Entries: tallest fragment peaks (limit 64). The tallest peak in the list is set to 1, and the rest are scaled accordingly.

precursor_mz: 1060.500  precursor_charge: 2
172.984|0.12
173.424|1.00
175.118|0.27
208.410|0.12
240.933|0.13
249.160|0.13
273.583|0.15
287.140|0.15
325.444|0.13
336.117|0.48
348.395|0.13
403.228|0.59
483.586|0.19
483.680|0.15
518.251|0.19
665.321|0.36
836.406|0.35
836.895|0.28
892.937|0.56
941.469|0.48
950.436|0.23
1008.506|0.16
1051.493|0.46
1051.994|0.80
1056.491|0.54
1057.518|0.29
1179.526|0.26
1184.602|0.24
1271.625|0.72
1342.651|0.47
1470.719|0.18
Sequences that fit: {"YGDLSNQASKDYIFDVER": "99%"}
Elemental formula: C93H138N24O33
Cleavages seen: 13 of 17
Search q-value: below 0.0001
Protein: arginine--tRNA ligase (CLOSTASPAR_03633, C0D2Z3)
Residues: 97-114
Organism: [Clostridium] asparagiforme
Precursor neutral mass: 2118.985 Da
Identified fragments:
* 1051.994 = precursor-NH3++
* 1271.625 = y10
* 403.228 = y3
* 892.937 = y15++
* 1056.491 = y8
* 336.117 = b3
* 941.469 = y7
* 1342.651 = y11
* 1051.493 = precursor-H2O++
* 665.321 = y5
* 836.406 = y14++
* 175.118 = y1
* 1179.526 = b11
* 1184.602 = y9
* 950.436 = y16++
* 518.251 = y4
* 1470.719 = y12
* 287.140 = y2-NH3

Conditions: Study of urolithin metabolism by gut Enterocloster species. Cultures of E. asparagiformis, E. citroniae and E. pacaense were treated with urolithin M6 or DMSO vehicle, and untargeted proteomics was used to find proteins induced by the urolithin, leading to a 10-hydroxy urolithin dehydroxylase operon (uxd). Sample details: material: cell lysate; treatment: vehicle (DMSO); time: 4 h. Protein cleavage by trypsin. The instrument in this experiment was Orbitrap Fusion.